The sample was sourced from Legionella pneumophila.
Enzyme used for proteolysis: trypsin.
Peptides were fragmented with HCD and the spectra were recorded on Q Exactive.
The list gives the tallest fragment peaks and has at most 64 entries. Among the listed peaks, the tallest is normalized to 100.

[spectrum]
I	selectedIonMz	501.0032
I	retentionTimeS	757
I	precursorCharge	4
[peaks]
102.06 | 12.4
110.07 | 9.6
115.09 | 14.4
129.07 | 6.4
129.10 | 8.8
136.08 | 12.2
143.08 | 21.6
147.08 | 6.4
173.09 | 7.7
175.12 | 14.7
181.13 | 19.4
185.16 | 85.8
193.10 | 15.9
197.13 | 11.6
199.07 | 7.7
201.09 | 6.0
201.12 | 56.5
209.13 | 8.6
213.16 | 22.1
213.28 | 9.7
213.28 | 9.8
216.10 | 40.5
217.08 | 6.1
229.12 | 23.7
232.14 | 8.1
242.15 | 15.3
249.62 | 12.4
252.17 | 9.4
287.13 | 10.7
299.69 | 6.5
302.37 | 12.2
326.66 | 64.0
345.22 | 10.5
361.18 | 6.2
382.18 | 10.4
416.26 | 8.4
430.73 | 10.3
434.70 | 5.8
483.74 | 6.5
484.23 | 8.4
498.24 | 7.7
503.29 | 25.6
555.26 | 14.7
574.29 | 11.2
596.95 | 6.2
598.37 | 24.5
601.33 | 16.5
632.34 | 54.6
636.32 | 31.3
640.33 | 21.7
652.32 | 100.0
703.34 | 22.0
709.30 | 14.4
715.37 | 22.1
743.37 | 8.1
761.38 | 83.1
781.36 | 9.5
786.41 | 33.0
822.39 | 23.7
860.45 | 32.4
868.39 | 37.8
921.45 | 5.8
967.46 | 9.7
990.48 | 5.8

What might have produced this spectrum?
VLTNGGHNAGIVSEPGHEGR (0.99)

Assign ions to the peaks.
Imm-E = 102.06, Imm-H = 110.07, y(1) = 175.12, a(2) = 185.16, b(2) = 213.16, y(2) = 232.14, internal AGI = 242.15, y(4)^2+ = 249.62, y(6)^2+ = 326.66, y(3) = 361.18, y(7)-18^2+ = 382.18, y(8)^2+ = 434.70, y(9)^2+ = 484.23, y(4) = 498.24, y(5) = 555.26, y(18)^3+ = 596.95, y(6) = 652.32, y(7) = 781.36, y(8) = 868.39, b(10) = 921.45, y(9) = 967.46

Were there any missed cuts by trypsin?
No missed sites.

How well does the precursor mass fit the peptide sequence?
The computed m/z is 501.0029; the error is therefore +0.6 ppm.

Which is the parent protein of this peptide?
Alpha/beta fold hydrolase (JBJ86_10835, A0AAN5T166), residues 530 to 549 (shared; other genes: 4).